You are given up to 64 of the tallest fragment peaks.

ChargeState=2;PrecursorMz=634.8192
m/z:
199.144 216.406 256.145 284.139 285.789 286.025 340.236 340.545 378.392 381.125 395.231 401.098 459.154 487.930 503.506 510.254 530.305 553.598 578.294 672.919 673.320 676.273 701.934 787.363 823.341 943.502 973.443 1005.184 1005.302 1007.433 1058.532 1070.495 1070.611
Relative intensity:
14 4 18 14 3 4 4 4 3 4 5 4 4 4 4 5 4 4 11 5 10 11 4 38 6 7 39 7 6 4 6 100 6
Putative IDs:
1) VVPWNYDFTK: confident, 99%
Molecular formula: C62H85N13O16
Precursor error: +0.1 ppm
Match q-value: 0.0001
Protein: Multifunctional protein URA2 (URA2, P07259)
Position in protein: 253-262
Protein's organism: Saccharomyces cerevisiae
Measured neutral mass: 1267.624 Da
Stretches of unproven order: F8-K10
Identified fragments: 395.231 -> y3; 510.254 -> y4; 673.320 -> y5; 787.363 -> y6; 973.443 -> y7; 1070.495 -> y8; 199.144 -> b2; 256.145 -> int. PW-CO; 284.139 -> int. PW; 676.273 -> int. PWNYD; 823.341 -> int. PWNYDF

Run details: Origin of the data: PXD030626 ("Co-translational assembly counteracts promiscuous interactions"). Sample species: Saccharomyces cerevisiae. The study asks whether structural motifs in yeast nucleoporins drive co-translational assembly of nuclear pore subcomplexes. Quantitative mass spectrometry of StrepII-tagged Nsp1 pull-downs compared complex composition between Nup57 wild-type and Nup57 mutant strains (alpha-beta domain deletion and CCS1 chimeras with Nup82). Recorded for this sample: material: affinity pull-down eluate. Proteins were digested with trypsin. For these measurements the instrument was Orbitrap Fusion Lumos. Multiply charged fragments may be listed at their singly charged m/z, since the data were charge-deconvoluted.